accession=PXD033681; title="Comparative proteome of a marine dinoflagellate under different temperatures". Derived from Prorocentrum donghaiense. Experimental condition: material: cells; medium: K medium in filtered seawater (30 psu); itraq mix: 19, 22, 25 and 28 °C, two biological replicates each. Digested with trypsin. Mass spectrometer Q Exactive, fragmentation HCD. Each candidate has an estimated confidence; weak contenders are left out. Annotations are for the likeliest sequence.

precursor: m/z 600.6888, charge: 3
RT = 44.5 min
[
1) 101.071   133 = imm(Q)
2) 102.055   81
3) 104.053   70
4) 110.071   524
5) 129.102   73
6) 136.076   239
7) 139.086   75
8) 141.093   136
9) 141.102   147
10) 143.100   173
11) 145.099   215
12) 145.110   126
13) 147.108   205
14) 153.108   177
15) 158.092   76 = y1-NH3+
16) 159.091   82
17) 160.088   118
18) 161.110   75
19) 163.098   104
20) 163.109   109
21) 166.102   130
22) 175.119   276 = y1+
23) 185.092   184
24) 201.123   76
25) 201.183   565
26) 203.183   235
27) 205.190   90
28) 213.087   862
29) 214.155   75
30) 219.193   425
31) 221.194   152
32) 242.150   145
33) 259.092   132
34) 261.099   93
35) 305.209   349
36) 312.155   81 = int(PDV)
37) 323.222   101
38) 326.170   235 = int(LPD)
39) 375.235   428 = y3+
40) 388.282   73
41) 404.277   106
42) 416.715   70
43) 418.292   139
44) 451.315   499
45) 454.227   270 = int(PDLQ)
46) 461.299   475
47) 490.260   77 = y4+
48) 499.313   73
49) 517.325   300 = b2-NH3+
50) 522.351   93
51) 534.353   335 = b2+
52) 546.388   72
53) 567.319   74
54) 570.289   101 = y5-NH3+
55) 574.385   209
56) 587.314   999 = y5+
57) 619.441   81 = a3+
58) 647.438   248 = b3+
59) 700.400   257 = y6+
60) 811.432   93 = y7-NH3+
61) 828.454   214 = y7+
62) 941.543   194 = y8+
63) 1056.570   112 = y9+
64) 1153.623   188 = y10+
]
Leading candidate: TK(+304.21)LPDLQIPDVTR
ID confidence: 0.99
Modified residues: an iTRAQ 8-plex tag on K2
Theoretical neutral mass: 1799.0460 Da
Error: -0.8 ppm
Bond coverage: 10 of 12
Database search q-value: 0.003
From protein: Large ribosomal subunit protein uL11 C-terminal domain-containing protein (PCOR1329_LOCUS31391, A0ABN9SPP0)